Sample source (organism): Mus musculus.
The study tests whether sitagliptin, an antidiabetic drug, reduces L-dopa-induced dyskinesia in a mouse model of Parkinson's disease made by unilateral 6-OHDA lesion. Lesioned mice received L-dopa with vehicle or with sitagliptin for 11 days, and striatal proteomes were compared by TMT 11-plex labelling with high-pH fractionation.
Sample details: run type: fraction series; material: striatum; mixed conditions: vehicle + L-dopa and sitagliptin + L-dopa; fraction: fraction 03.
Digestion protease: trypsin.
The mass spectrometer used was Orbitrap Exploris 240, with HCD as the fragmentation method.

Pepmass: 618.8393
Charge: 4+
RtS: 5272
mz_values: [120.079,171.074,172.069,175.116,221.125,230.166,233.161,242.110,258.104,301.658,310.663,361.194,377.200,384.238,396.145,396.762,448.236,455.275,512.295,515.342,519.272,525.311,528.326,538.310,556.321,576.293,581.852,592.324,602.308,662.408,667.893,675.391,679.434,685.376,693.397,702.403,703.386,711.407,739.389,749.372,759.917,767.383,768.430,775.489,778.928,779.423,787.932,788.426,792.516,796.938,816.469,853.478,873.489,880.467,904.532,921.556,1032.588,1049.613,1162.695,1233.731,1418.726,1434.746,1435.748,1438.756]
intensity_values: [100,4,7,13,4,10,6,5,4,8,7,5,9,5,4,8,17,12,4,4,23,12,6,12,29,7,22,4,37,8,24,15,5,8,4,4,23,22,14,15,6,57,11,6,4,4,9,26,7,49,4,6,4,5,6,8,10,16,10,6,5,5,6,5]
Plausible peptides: {"[+229.1629]-M[+15.9949]AATFIGNSTAIQELFK[+229.1629]R": "80%", "[+229.1629]-MSATFIGNSTAIQELFK[+229.1629]R": "20%"}
Measured neutral mass: 2471.328 Da
Ion assignments under the best match: immonium F = 120.079; int GN = 172.069; y1 = 175.116; intact tag = 230.166; int QE = 258.104; b1 = 377.200; b2-CH4SO = 384.238; y4++ = 396.762; b2 = 448.236; b3-CH4SO = 455.275; y2-NH3 = 515.342; b3 = 519.272; y6++ = 525.311; b4-CH4SO = 556.321; y7++ = 581.852; b4-H2O = 602.308; y3-NH3 = 662.408; y9++ = 667.893; y3 = 679.434; y10-H2O++ = 702.403; b5-CH4SO = 703.386; y10++ = 711.407; a5 = 739.389; b5-H2O = 749.372; y11-NH3++ = 759.917; b5 = 767.383; y11++ = 768.430; y4-NH3 = 775.489; y12-H2O++ = 787.932; y12-NH3++ = 788.426; y4 = 792.516; y12++ = 796.938; b6-CH4SO = 816.469; y13++ = 853.478; b7-CH4SO = 873.489; b6 = 880.467; y5-NH3 = 904.532; y5 = 921.556; y6-NH3 = 1032.588; y6 = 1049.613; y7 = 1162.695; y8 = 1233.731